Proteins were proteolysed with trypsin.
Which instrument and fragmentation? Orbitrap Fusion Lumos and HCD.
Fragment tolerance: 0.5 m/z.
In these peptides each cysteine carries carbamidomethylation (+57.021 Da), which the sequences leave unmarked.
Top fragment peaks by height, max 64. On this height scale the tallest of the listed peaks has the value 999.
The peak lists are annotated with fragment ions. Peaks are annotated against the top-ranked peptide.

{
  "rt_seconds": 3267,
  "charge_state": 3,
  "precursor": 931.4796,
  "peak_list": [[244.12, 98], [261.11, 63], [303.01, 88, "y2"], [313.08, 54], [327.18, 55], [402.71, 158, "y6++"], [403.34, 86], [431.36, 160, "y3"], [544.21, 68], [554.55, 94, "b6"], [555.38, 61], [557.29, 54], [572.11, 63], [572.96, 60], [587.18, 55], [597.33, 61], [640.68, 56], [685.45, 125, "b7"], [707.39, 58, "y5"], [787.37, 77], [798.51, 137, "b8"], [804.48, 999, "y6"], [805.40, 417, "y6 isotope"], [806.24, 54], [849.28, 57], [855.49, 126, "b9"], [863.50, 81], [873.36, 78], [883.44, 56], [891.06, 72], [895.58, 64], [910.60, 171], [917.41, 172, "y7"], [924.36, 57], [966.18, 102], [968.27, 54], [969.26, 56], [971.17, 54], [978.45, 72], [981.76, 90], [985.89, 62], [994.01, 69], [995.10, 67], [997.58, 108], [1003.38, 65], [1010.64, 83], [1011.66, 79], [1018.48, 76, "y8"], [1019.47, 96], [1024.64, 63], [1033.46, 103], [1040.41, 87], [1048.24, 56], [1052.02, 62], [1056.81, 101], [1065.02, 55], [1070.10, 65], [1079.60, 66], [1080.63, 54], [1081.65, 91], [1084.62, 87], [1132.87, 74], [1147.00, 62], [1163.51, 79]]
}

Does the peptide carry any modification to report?
Negative.

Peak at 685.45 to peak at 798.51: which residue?
A difference of 113.06 is observed; it matches leucine or isoleucine (L/I), residue mass 113.08.

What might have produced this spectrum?
IAIGAQMIGLAQGCFDQTIPYLQQR
Estimated confidence: 0.99

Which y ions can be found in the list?
y2, y3, y5, y6, y7 and y8.

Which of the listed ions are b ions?
b6, b7, b8 and b9.

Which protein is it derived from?
Short/branched chain specific acyl-CoA dehydrogenase, mitochondrial (acdh-1, H2KZG6), residues 286 to 310.

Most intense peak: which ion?
m/z: 804.48 | Ion: y6 | Description: the last 6 residues (PYLQQR), charge 1+